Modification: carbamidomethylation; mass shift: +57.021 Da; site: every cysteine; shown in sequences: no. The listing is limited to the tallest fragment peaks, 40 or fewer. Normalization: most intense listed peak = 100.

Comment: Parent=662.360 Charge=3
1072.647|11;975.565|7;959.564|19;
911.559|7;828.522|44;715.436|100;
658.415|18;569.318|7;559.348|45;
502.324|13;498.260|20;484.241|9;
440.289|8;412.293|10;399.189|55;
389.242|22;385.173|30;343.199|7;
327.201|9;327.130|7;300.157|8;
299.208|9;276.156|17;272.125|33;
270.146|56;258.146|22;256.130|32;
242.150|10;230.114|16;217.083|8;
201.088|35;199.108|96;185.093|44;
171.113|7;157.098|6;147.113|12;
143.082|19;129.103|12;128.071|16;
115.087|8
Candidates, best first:
1. (+42.01)-AAAELADTQLMLGVGLIEK	firm, 99%
Mods: acetylation on the N-terminus; Molecular formula: C87H149N21O29S; Bond coverage: 14 of 18; Taxon: Homo sapiens; Precursor neutral mass: 1984.058 Da; Residues the ladder does not order: A1-A2, A6-Q9
Annotated peaks:
ion	m/z
AA-CO internal	115.09
y1-H2O	129.10
AA internal	143.08
y1	147.11
a2	157.10
LG internal	171.11
b2	185.09
AE internal	201.09
DT internal	217.08
TQ internal	230.11
QL internal	242.15
b3	256.13
y2-H2O	258.15
AAE internal	272.13
y2	276.16
LAD internal	300.16
LGVG internal	327.20
TQL internal	343.20
b4	385.17
y3	389.24
b5	498.26
y4	502.32
y5	559.35
y6	658.42
y7	715.44
y8	828.52
y9	959.56
y10	1072.65

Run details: The sample was prepared from Homo sapiens. Proteins were subjected to digestion with trypsin. Peptides were fragmented with HCD.